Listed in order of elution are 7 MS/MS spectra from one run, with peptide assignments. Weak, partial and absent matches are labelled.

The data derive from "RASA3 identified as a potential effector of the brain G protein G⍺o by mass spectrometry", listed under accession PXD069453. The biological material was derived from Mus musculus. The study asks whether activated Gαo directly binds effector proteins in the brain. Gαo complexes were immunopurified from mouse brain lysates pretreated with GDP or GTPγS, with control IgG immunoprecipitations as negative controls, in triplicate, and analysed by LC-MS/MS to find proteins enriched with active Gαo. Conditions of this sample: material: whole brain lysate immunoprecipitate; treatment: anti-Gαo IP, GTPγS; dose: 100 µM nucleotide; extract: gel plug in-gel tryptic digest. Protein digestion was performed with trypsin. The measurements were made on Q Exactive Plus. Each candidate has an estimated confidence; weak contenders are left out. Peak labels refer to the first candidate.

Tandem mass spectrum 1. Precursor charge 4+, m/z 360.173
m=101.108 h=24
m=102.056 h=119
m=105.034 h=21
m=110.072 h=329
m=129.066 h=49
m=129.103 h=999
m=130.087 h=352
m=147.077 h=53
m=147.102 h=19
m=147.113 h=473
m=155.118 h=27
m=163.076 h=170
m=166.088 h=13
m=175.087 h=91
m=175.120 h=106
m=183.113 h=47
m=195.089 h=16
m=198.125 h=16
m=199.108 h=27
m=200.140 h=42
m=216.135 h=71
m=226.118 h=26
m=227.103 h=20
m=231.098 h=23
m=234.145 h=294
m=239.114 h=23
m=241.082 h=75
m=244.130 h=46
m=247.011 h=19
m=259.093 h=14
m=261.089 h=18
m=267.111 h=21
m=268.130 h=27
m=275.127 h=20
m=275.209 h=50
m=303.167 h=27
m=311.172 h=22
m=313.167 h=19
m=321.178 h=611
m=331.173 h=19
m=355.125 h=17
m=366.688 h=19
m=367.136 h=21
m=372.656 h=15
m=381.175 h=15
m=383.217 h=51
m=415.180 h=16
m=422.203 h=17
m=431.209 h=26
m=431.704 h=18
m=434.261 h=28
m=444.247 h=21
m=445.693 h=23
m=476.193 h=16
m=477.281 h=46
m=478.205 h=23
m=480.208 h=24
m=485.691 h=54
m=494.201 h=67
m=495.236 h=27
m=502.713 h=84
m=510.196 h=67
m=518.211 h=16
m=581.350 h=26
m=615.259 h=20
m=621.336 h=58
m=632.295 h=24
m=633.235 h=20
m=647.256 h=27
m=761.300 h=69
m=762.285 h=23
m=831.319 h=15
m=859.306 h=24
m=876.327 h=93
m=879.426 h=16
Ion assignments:
y1 +K	147.11
y2 +S	234.15
y3 +S	321.18
y4 +I	434.26
b2 +KN[Deamidated]	244.13
b4 +NH	495.24
b5 +H	632.30
b6^2 +E	381.18
b7^2 +E	445.69
b8^2 +N	502.71
y1-18	129.10
y1-17	130.09
y3-18	303.17
b2-18	226.12
b2-17	227.10
b4-17	478.21
b4-18^2	239.11
b5-17	615.26
b6-17^2	372.66
b8-17^2	494.20
a1	101.11
a2	216.14
internal-EE-28	231.10
internal-EE-18	241.08
internal-EE	259.09
internal-HE	267.11
internal-HH	275.13
internal-N[Deamidated]NH	367.14
internal-HEEN	510.20
internal-NHHE	518.21
immonium E	102.06
immonium H	110.07
Match: KN[Deamidated]NHHEENISSK
Chance of being right: 95%
Mods: deamidation on N2 | Formula: C58H92N20O23 | Protein's organism: Mus musculus

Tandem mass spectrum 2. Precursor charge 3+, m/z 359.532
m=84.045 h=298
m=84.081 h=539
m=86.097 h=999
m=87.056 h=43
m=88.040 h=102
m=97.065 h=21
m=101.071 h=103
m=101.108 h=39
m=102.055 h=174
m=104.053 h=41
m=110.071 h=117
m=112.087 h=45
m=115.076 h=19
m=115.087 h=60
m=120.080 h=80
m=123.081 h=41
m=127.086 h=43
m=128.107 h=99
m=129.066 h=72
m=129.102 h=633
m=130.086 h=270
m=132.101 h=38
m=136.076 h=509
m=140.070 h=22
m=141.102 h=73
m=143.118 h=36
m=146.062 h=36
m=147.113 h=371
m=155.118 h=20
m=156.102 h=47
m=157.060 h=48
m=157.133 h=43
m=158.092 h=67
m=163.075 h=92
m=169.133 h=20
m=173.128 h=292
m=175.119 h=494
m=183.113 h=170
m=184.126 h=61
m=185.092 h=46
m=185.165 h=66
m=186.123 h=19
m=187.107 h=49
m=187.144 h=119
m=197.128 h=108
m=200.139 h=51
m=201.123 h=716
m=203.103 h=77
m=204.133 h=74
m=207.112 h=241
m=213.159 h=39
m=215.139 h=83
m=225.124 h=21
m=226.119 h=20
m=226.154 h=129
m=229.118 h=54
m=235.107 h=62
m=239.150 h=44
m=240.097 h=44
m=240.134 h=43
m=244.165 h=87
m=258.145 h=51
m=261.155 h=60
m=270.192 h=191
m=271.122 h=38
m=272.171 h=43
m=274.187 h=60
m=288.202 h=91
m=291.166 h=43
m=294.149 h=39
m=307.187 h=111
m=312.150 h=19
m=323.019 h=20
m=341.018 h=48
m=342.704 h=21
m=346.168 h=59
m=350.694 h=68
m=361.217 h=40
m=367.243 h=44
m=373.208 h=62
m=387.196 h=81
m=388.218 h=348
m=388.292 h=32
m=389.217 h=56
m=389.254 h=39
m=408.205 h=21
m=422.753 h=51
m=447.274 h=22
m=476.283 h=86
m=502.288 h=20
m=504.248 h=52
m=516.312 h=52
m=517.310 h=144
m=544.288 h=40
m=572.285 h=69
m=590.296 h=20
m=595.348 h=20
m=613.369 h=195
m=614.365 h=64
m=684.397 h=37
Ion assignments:
y1 +K	147.11
y2 +G	204.13
y3 +S	291.17
y4 +P	388.22
y5 +K	516.31
y6 +P	613.37
y6^2	307.19
y7 +A	684.40
y7^2	342.70
b2 +DL	229.12
y1-18	129.10
y1-17	130.09
y2-18	186.12
y2-17	187.11
y6-18	595.35
a1	88.04
a2	201.12
immonium K-17	84.08
immonium L/I	86.10
immonium K	101.11
immonium Y	136.08
Match: DLYAPKPSGK isolated at M+1
Chance of being right: 99%
Mods: none | Formula: C49H78N12O15 | Protein's organism: Mus musculus

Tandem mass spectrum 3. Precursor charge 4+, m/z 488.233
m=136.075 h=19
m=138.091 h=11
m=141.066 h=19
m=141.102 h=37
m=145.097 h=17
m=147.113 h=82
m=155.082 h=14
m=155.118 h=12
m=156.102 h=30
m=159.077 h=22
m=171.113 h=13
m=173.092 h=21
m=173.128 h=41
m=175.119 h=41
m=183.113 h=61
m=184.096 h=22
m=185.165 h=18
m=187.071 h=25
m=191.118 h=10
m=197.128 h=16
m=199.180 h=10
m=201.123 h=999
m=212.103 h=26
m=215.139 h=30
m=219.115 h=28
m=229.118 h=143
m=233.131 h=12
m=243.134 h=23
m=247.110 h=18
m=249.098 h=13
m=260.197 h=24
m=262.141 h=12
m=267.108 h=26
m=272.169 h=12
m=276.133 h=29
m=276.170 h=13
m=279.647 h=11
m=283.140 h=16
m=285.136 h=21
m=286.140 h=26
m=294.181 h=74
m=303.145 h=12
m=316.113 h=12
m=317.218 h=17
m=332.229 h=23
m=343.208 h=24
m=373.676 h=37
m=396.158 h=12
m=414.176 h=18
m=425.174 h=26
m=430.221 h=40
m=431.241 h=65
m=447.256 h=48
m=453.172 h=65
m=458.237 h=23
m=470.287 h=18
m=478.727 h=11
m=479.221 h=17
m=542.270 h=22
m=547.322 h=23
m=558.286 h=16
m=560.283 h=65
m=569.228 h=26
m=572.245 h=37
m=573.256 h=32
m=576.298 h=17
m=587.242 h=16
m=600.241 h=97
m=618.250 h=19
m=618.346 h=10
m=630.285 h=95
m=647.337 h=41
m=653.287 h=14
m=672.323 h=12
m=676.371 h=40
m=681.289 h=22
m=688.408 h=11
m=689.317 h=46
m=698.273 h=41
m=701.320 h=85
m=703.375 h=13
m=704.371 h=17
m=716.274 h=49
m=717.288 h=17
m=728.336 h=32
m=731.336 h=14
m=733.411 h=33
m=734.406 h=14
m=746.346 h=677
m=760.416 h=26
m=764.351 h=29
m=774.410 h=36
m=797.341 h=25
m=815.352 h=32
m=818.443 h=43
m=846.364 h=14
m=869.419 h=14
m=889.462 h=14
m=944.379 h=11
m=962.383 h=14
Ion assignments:
y1 +K	147.11
y3 +GK	332.23
y4 +N[Deamidated]	447.26
y5 +E	576.30
y6 +A	647.34
y7 +L	760.42
y8 +E	889.46
b5	587.24
b7 +EV	815.35
b8 +M[Oxidation]	962.38
y5-18	558.29
y5-18^2	279.65
y13-17^2	731.34
b5-18	569.23
b6-18	698.27
b7-18	797.34
b8-18	944.38
Match: EERGDEVM[Oxidation]VELAEN[Deamidated]GKK
Chance of being right: 90%
Mods: oxidation on M8 and deamidation on N14 | Formula: C79H132N22O33S | Protein's organism: Mus musculus

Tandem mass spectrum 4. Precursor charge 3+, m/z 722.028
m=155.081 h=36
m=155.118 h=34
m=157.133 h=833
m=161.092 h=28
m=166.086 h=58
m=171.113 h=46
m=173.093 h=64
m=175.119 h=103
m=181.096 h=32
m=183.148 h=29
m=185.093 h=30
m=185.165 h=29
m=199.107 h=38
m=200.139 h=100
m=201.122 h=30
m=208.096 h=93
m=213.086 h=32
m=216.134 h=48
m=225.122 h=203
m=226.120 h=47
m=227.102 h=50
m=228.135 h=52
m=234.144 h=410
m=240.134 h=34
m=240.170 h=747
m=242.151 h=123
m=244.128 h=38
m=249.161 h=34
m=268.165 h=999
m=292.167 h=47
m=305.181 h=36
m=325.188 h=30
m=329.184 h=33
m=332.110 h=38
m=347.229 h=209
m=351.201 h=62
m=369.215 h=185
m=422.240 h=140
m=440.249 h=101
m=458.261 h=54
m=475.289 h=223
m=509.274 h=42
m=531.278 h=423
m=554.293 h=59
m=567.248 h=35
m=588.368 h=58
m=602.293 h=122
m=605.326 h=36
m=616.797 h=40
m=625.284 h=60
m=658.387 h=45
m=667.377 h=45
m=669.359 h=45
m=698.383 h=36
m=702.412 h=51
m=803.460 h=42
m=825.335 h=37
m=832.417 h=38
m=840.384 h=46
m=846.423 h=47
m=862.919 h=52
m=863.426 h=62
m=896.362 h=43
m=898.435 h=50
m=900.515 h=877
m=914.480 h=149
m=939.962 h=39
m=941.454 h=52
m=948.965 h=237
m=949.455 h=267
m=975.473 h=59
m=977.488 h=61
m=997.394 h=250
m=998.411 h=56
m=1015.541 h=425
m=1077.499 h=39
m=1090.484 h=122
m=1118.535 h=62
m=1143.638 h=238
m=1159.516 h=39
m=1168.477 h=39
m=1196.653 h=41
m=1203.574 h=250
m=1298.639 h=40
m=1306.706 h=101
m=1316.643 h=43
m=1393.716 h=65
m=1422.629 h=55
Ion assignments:
y2 +SK	234.14
y3 +L	347.23
y4 +Q	475.29
y5 +I	588.37
y6 +N	702.41
y7 +T	803.46
y8 +P	900.52
y9 +D	1015.54
y10 +K	1143.64
y11 +Y	1306.71
y12 +S	1393.72
y15^2 +SDE	862.92
y16^2 +A	898.44
y17^2 +T	948.97
b2 +[Delta:H(2)C(2)]-LQ	268.17
b3 +T	369.22
b4 +A	440.25
y2-18	216.13
y4-17	458.26
y17-18^2	939.96
b3-18	351.20
b4-18	422.24
b5-18	509.27
b6-17	625.28
b8-18	840.38
a2	240.17
internal-TA-18	155.08
internal-PT-28	171.11
internal-TA	173.09
internal-PT-18	181.10
internal-DP-28	185.09
internal-PT	199.11
internal-NI-28	200.14
internal-LS	201.12
internal-DP	213.09
internal-NI	228.14
internal-IQ	242.15
internal-KD	244.13
internal-YK	292.17
internal-TNI	329.18
internal-SDE	332.11
internal-PTNIQ	554.29
internal-PTNIQL	667.38
y15^2 13C	863.43
Match: [Delta:H(2)C(2)]-LQTASDESYKDPTNIQLSK
Chance of being right: 85%
Mods: an acetaldehyde adduct on the N-terminus | Protein's organism: Mus musculus

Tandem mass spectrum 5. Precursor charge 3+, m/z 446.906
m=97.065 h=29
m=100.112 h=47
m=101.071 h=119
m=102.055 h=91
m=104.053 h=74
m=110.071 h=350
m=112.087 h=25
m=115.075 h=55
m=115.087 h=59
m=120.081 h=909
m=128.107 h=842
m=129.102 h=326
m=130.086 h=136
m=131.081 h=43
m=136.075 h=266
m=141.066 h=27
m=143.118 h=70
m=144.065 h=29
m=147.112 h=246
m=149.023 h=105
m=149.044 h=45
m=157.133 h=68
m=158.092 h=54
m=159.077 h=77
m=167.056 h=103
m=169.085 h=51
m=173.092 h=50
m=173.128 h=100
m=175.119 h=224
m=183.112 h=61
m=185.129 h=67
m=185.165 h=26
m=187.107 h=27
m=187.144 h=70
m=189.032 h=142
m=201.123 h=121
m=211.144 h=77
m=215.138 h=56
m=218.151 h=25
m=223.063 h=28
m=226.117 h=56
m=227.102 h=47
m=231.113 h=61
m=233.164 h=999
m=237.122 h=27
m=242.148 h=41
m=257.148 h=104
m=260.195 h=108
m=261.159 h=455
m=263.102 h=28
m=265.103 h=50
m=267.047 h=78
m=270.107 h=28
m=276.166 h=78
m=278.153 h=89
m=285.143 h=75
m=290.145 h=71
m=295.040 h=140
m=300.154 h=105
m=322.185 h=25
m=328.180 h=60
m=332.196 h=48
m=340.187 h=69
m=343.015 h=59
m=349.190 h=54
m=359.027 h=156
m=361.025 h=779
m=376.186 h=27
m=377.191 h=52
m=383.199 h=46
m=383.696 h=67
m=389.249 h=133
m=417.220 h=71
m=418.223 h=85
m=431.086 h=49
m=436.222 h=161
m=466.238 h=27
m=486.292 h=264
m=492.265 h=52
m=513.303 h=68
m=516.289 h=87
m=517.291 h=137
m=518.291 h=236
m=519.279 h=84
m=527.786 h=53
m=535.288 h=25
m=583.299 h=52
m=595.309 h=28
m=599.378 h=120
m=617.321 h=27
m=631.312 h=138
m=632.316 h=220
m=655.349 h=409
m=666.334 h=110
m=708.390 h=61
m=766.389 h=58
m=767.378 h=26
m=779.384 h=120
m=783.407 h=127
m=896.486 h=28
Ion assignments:
y1 +R	175.12
y2 +T	276.17
y3 +I	389.25
y4 +E	518.29
y5 +H	655.35
y5^2	328.18
y6 +Q	783.41
y7 +L	896.49
y8^2 +S	492.27
y9^2 +A	527.79
b2 +[Acetyl]-IE	285.14
y1-17	158.09
y6-17	766.39
y6-18^2	383.20
y6-17^2	383.70
y10-18^2	583.30
a1	128.11
a2	257.15
internal-SLQH	466.24
immonium Q	101.07
immonium E	102.06
immonium H	110.07
immonium R-17	112.09
Match: [Acetyl]-IEASLQHEITR
Chance of being right: 80%

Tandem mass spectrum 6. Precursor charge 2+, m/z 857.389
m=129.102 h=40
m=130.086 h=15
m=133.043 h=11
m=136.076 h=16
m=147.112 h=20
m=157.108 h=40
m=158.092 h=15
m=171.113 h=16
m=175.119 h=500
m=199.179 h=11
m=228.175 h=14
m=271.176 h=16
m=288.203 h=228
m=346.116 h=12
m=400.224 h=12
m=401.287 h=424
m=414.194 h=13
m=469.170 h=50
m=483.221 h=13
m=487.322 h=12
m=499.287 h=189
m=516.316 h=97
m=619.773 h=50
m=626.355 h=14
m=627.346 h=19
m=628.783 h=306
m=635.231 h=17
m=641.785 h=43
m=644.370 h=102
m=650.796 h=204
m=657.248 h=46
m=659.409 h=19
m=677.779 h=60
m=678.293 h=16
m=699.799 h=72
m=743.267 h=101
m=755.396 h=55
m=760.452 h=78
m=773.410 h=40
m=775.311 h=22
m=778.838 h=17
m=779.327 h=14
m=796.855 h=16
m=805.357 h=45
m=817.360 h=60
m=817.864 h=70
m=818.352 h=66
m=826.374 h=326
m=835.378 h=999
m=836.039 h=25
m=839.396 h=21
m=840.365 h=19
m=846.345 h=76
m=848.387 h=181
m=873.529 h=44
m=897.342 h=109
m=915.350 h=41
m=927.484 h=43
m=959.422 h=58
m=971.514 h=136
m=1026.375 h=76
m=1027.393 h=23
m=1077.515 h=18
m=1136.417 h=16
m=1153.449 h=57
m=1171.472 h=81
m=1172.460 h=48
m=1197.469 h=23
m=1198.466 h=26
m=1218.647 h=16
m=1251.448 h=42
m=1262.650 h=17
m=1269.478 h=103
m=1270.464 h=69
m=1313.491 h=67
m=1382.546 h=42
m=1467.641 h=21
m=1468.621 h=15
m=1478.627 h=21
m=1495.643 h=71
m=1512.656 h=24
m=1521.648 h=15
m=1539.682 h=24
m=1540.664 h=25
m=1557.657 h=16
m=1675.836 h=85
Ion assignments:
y1 +R	175.12
y2 +L	288.20
y3 +I	401.29
y4 +D	516.32
y5 +Q	644.37
y6 +E	773.41
y8 +PT	971.51
y10 +YQ	1262.65
b2 +IG	171.11
b7	743.27
b11	1198.47
b12 +D	1313.49
b14 +IL	1539.68
y1-18	157.11
y1-17	158.09
y2-17	271.18
y4-17	499.29
y5-18	626.36
y5-17	627.35
y6-18	755.40
y11-17^2	699.80
b14-18	1521.65
prec-18^2	848.39
immonium Y	136.08
Match: IGAGDYQPTEQDILR and a calcium ion in place of two protons (+37.947 Da), position not fixed by the fragments
Chance of being right: 90%
Protein's organism: Mus musculus

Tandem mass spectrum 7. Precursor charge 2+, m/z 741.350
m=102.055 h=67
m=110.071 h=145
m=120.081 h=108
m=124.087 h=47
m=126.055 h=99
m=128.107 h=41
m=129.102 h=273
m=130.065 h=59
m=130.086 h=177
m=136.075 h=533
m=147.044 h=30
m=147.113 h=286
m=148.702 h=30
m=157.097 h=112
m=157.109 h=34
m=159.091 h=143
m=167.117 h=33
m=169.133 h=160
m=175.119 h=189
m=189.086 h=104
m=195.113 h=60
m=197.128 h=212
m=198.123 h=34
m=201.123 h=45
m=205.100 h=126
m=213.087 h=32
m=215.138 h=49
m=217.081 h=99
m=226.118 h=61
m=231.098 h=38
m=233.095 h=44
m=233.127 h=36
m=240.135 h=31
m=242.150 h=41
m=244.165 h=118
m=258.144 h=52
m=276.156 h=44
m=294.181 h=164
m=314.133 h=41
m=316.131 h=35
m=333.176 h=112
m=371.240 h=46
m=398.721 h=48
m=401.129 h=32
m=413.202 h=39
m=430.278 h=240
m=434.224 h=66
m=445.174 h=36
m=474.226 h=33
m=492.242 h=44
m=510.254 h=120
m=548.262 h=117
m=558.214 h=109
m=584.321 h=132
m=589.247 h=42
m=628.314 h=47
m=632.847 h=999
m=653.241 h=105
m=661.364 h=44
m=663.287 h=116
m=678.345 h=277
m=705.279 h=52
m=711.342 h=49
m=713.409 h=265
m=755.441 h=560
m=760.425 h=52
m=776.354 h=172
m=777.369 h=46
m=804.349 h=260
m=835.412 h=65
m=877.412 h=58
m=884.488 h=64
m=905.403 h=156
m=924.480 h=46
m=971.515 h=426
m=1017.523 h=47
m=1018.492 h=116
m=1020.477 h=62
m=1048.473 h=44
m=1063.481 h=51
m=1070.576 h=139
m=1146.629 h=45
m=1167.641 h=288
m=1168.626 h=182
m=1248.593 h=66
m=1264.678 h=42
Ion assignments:
y1 +K	147.11
y2 +E	276.16
y3 +G	333.18
y4 +T	434.22
y6 +PF	678.35
y8 +FV	924.48
b4	558.21
b5 +F	705.28
b6 +V	804.35
b8 +PF	1048.47
y1-18	129.10
y1-17	130.09
y2-18	258.14
a6	776.35
a8	1020.48
immonium E	102.06
immonium F	120.08
Match: [Acetyl]-DREDFVPFTGEK
Chance of being right: 45%